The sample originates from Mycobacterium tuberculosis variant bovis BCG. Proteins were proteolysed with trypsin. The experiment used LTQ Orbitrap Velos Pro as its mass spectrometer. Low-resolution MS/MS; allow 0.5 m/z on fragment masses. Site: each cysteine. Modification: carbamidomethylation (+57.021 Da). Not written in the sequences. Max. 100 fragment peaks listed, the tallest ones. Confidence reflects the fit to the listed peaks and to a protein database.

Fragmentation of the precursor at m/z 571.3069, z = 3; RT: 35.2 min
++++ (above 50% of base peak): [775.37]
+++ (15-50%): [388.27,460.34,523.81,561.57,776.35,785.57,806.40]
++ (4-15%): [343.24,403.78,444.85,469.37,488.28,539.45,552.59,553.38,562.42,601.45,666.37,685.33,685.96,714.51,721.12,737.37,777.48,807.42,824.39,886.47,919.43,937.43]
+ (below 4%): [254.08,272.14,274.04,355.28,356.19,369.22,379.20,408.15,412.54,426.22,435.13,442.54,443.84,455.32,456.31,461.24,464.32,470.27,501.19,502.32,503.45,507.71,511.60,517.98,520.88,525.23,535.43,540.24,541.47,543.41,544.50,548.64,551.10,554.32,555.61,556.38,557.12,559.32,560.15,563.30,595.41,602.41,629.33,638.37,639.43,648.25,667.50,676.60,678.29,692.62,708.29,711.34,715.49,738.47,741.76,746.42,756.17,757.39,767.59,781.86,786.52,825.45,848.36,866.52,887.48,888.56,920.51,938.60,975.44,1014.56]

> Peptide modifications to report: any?
Yep: oxidation on M16.

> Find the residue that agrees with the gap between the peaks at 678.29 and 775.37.
Between the peaks lies a gap of 97.08, matching proline (P), for which the residue mass is 97.05.

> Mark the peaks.
y3 +LM(+15.99)R 435.13, y6 +DGA 678.29, y7 +P 775.37, y7(2+) 388.27, y8(2+) +L 444.85, y10(2+) +AS 523.81, y13(2+) +PLL 685.33, y15(2+) +EA 785.57, b3 +AAE 272.14, b4 +A 343.24, b6 +PL 553.38, b7 +L 666.37, b8 +A 737.37, b9 +S 824.39, b10 +L 937.43, y7-H2O 757.39, b9-H2O 806.40, b9-H2O(2+) 403.78, b10-H2O 919.43, b10-H2O(2+) 460.34, b6+i 554.32, b7+i 667.50, b8+i 738.47, y7+i 776.35, b9-H2O+i 807.42, b9+i 825.45, b10-H2O+i 920.51, b10+i 938.60

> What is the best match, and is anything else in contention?
  AAEAPLLASLPDGALM(+15.99)R: 0.99

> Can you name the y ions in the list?
y3, y6, y7, y8, y10, y13 and y15.

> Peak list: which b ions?
b3, b4, b6, b7, b8, b9 and b10.

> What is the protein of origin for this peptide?
Bifunctional NAD(P)H-hydrate repair enzyme Nnr (nnr, P9WF11), residues 12 to 28.